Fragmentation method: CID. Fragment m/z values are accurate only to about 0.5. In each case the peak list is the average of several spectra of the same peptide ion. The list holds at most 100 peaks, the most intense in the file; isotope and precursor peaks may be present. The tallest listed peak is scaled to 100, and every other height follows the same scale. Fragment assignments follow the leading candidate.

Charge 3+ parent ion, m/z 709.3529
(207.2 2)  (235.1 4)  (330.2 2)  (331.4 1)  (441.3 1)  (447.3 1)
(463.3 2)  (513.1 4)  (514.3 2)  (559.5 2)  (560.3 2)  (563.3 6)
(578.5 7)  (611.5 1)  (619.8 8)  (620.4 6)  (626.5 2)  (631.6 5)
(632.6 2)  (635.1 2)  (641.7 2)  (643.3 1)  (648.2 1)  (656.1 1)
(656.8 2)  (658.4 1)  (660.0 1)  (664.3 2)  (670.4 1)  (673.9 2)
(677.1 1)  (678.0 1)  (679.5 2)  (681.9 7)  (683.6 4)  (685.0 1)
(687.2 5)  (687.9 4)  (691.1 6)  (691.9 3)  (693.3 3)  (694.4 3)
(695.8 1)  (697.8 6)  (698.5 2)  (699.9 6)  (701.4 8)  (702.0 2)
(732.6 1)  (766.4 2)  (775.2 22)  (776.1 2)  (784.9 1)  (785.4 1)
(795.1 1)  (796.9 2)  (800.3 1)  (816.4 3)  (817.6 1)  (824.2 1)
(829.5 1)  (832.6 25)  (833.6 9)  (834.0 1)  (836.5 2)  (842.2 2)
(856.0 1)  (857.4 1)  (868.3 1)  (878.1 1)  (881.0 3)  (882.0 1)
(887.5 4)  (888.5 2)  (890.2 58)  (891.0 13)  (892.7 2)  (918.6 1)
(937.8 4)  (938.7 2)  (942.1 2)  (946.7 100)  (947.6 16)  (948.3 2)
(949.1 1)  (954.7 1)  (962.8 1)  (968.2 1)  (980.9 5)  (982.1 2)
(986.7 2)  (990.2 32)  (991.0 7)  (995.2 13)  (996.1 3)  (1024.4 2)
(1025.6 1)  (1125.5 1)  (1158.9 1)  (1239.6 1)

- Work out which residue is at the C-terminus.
  Lysine (K)

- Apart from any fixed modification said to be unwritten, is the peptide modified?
  No modifications to list.

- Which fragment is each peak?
  946.7: y_16(2+), 890.2: y_15(2+), 990.2: y_17(2+), 832.6: y_14(2+), 775.2: y_13(2+), 619.8: y_11(2+), 701.4: y_12(2+), 563.3: y_10(2+), 513.1: y_9(2+), 887.5: y_8, 235.1: b_2, 816.4: y_7, 463.3: b_4, 207.2: a_2, 559.5: y_5, 817.6: y_7 iso1

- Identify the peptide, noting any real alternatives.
  FSLDDFYLTHAEQVELAK
Estimated confidence: firm
Lower-ranked matches: none found

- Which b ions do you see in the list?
  b2 and b4.

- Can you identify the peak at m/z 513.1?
  The signal at m/z 513.1 is annotated y_9(2+): the last 9 residues (HAEQVELAK), charge 2+.

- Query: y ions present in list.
  y5, y7, y8, y9, y10, y11, y12, y13, y14, y15, y16 and y17.